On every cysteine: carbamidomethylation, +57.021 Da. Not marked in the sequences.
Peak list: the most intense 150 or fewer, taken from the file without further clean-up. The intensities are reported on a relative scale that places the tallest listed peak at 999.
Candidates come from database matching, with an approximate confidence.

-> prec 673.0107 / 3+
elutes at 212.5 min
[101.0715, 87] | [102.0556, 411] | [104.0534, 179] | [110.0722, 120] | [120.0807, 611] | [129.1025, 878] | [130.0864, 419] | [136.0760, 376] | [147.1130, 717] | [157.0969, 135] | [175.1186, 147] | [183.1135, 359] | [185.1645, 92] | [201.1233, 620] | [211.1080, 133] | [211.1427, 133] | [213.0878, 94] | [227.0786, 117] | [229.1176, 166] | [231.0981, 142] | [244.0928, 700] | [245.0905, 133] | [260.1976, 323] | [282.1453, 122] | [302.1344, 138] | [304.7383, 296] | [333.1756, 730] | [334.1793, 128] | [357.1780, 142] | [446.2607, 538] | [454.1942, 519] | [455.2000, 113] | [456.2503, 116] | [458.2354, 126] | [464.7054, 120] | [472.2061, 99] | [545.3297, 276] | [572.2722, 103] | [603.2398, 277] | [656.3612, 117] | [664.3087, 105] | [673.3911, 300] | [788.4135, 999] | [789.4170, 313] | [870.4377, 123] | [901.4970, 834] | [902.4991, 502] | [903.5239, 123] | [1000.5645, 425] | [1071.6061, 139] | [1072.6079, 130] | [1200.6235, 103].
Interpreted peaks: none made
Best hit: no confident match
Precursor neutral mass: 2016.010 Da

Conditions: Digestion protease: trypsin. Tandem mass spectra were obtained on Q Exactive.